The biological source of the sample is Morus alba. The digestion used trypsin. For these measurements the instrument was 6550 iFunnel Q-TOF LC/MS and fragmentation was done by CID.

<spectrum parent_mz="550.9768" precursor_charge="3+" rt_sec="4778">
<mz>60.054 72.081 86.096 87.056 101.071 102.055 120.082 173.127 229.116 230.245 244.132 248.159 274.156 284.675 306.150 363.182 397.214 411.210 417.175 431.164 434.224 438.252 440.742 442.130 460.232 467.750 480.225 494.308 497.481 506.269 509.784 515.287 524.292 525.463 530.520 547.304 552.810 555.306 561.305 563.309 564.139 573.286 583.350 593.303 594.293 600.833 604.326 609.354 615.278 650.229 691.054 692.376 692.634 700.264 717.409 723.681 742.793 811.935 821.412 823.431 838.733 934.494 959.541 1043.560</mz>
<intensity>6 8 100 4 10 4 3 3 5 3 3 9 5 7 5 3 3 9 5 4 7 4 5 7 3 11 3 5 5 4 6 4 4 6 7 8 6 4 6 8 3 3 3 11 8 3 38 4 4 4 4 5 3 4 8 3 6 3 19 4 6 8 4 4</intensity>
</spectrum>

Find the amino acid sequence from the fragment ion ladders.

The 3+ precursor at m/z 550.9768 corresponds to a neutral mass of 1649.909 Da.

Beginning at water plus a proton (19.018), read the y ions from the C-terminus:
y2 248.159: +229.141 = a gap that fits K + T (order open)
y3 363.182: +115.023 = D
y4 434.224: +71.042 = A
y5 547.304: +113.080 = L/I
y6 604.326: +57.022 = G
y7 717.409: +113.083 = L/I
y9 959.541: +242.132 = a gap that fits E + L/I, or K + N (order open)
Last y ion to whole peptide (MH+): 691.37 = a stretch of undetermined residues

b series, N-terminal end first, starting from the mass of a proton (1.007):
b(n) 480.225: +479.218 = a stretch of undetermined residues
b(n) 593.303: +113.078 = L/I
b(n) 692.376: +99.073 = V
b(n) 821.412: +129.036 = E
b(n) 934.494: +113.082 = L/I

Sequence with mass gaps: <gap 479.218>LVELLGLAD<gap 229.141>. Any L could be I.

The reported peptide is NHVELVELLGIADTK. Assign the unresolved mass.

479.218 Da is NHVE, whose residues add up to 479.213.
229.141 Da is TK, whose residues add up to 229.143.
The peptide's calculated mass is 1649.899 Da.

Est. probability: 98%
Assignments:
mz,ion
248.159,y2
363.182,y3
434.224,y4
547.304,y5
274.156,y5²⁺
604.326,y6
717.409,y7
959.541,y9
480.225,b4
593.303,b5
692.376,b6
821.412,b7
411.210,b7²⁺
934.494,b8
467.750,b8²⁺
524.292,b9²⁺
552.810,b10²⁺
609.354,b11²⁺
515.287,b9-H2O²⁺
600.833,b11-NH3²⁺
87.056,a1
229.116,internal-VE
72.081,imm(V)
86.096,imm(L/I)
102.055,imm(E)